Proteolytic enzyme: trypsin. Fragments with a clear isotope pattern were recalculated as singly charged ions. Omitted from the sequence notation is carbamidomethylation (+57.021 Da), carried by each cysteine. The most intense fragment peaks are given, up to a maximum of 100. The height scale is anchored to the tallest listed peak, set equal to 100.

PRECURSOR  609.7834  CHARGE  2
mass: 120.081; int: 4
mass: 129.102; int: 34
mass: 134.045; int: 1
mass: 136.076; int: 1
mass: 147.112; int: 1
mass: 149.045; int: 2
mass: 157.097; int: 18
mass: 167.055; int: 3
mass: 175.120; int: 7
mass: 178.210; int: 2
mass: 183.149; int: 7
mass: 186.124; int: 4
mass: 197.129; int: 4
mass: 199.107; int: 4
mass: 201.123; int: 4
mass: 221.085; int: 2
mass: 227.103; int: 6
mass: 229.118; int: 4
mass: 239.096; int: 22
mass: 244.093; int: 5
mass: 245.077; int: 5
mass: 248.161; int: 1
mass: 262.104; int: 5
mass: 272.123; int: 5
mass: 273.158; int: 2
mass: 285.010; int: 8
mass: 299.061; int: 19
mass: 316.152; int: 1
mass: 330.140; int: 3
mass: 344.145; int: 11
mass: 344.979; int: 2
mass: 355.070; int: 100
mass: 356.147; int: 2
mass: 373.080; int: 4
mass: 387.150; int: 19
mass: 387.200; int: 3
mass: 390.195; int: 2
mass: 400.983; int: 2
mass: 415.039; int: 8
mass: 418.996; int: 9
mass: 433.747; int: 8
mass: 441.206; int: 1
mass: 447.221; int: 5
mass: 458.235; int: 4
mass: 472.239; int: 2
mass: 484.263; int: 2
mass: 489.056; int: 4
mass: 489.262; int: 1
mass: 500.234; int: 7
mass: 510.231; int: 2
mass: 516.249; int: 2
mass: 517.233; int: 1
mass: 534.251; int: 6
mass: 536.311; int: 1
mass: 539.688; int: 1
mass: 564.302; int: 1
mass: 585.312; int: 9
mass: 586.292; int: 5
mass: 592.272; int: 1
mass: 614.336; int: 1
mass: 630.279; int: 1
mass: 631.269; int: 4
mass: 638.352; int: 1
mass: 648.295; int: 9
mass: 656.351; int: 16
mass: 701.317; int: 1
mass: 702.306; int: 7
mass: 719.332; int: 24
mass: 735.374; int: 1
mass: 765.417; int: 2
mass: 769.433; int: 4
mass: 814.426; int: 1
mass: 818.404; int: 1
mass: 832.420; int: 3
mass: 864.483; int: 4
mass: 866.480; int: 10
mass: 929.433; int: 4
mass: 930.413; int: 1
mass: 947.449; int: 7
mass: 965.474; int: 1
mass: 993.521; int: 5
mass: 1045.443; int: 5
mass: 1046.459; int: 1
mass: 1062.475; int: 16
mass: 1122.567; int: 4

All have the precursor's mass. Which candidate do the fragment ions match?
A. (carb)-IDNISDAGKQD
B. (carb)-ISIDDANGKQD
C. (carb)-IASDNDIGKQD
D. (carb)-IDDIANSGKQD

(D)

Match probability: 85%
What each peak is: 134.045 = y1 | 262.104 = y2 | 390.195 = y3 | 447.221 = y4 | 534.251 = y5 | 648.295 = y6 | 719.332 = y7 | 832.420 = y8 | 947.449 = y9 | 1062.475 = y10 | 157.097 = b1 | 272.123 = b2 | 387.150 = b3 | 500.234 = b4 | 244.093 = y2-18 | 245.077 = y2-17 | 516.249 = y5-18 | 517.233 = y5-17 | 630.279 = y6-18 | 631.269 = y6-17 | 701.317 = y7-18 | 702.306 = y7-17 | 929.433 = y9-18 | 930.413 = y9-17 | 1045.443 = y10-17 | 129.102 = a1 | 472.239 = a4 | 273.158 = internal SGK | 330.140 = internal ANSG | 344.145 = internal DDI | 387.200 = internal NSGK